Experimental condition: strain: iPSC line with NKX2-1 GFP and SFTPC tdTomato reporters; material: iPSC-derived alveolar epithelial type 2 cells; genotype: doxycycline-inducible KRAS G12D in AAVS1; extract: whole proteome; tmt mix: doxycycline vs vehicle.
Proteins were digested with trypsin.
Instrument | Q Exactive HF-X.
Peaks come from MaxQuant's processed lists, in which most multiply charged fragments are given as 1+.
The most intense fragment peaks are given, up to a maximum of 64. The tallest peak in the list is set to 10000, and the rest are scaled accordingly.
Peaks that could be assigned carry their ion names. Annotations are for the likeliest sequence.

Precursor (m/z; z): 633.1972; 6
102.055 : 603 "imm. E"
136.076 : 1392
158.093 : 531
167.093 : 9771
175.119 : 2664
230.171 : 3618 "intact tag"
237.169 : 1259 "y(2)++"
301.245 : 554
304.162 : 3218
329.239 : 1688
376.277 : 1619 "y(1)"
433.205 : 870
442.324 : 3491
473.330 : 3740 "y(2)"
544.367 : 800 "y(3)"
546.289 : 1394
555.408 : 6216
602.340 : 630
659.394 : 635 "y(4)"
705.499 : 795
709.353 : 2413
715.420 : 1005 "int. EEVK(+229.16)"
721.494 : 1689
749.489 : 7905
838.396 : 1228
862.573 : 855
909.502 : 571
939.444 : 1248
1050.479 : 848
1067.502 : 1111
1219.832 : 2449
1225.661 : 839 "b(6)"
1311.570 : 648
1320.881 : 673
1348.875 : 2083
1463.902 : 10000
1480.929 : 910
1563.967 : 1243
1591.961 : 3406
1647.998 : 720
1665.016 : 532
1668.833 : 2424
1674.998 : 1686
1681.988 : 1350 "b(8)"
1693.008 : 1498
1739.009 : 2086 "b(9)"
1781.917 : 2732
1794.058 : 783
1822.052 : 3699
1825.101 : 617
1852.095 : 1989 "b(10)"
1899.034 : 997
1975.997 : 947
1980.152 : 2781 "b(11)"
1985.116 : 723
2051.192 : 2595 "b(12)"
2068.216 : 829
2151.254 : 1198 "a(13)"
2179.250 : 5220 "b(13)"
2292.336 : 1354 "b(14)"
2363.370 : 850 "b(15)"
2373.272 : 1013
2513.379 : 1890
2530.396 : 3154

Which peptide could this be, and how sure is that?
(+229.16)-K(+229.16)NHEEEVK(+229.16)GLQAQIASSGLTVEVDAPK(+229.16)
Confidence: 99%
Runners-up: n/a